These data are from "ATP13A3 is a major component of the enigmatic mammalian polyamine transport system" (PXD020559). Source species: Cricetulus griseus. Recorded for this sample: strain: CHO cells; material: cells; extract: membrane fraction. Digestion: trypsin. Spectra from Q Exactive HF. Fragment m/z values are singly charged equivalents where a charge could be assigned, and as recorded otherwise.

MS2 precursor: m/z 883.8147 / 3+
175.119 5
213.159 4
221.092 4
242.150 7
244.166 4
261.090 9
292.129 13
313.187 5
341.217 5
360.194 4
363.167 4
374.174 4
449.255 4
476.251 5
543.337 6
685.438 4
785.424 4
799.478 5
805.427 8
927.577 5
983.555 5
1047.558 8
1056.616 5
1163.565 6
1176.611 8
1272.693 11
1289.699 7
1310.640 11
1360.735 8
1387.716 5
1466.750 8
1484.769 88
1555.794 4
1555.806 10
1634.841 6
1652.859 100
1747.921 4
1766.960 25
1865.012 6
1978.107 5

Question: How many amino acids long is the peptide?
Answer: The peptide is 24 residues long.

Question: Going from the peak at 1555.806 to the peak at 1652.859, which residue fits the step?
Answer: For a gap of 97.053, the match is proline (P), with residue mass 97.053.

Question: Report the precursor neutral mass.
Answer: 2648.422 Da, from (m/z − 1.00728) × 3.

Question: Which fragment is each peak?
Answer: y1 (175.119); internal LV (213.159); internal LQ (242.150); internal ME (261.090); internal QLV (341.217); internal LME (374.174); y6 (685.438); b7 (785.424); y7 (799.478); y8 (927.577); y9 (1056.616); y11 (1272.693); y12 (1387.716); y13-H2O (1466.750); y13 (1484.769); y14 (1555.806); y15-H2O (1634.841); y15 (1652.859); y16-H2O (1747.921); y17 (1865.012); y18 (1978.107)

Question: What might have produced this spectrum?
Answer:
1) GLMELQLVLPAPDTDEKNGLNLLR	99%

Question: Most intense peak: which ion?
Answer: m/z 1652.859 is assigned as y15, that is, the last 15 residues (PAPDTDEKNGLNLLR), charge 1+.

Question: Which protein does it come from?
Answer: Translational activator GCN1 (I79_001227, G3GU75), residues 1109 to 1132 (not unique: other genes encoding it, 2).

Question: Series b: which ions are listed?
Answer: b7.

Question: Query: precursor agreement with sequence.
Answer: The deviation from the calculated m/z of 883.8142 is +0.6 ppm.